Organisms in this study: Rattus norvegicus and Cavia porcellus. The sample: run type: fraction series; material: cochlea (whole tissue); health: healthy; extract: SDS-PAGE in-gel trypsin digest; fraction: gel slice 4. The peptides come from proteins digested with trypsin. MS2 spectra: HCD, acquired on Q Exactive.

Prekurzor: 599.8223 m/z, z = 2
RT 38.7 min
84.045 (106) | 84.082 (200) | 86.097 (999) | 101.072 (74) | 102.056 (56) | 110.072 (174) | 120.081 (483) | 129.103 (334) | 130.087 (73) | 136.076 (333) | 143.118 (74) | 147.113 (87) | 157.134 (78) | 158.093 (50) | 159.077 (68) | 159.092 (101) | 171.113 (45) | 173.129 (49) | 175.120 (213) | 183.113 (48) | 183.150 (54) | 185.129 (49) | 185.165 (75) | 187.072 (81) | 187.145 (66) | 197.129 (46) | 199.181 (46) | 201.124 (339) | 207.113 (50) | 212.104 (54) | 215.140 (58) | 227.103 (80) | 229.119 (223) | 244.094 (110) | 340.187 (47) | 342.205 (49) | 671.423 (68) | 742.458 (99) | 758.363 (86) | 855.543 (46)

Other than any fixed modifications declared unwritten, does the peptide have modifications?
No modification to report.

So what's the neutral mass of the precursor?
The m/z less the proton mass (1.00728), all multiplied by 2, is 1197.630 Da.

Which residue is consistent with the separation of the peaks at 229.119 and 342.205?
The gap is 113.086, which matches leucine or isoleucine (L/I), residue mass 113.084.

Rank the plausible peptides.
DLLVYAWYR
Match confidence: secure, 99%

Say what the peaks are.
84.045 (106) n/a | 84.082 (200) n/a | 86.097 (999) Imm-L/I | 101.072 (74) n/a | 102.056 (56) n/a | 110.072 (174) n/a | 120.081 (483) n/a | 129.103 (334) n/a | 130.087 (73) n/a | 136.076 (333) Imm-Y | 143.118 (74) n/a | 147.113 (87) n/a | 157.134 (78) n/a | 158.093 (50) y1-NH3 | 159.077 (68) n/a | 159.092 (101) Imm-W | 171.113 (45) n/a | 173.129 (49) n/a | 175.120 (213) y1 | 183.113 (48) n/a | 183.150 (54) n/a | 185.129 (49) n/a | 185.165 (75) n/a | 187.072 (81) n/a | 187.145 (66) n/a | 197.129 (46) n/a | 199.181 (46) n/a | 201.124 (339) a2 | 207.113 (50) n/a | 212.104 (54) n/a | 215.140 (58) n/a | 227.103 (80) n/a | 229.119 (223) b2 | 244.094 (110) n/a | 340.187 (47) n/a | 342.205 (49) b3 | 671.423 (68) n/a | 742.458 (99) n/a | 758.363 (86) y5 | 855.543 (46) n/a

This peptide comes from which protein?
Cell adhesion molecule CEACAM16 (Ceacam16, D3ZQE1, Rattus norvegicus), residues 345 to 353; it is shared, with other genes numbering 1.

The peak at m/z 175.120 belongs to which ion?
What appears at m/z 175.120 is y1, namely the last residue (R), charge 1+.

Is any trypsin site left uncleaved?
No missed cleavages.

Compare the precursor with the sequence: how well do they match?
Calc. m/z 599.8164, error +9.8 ppm.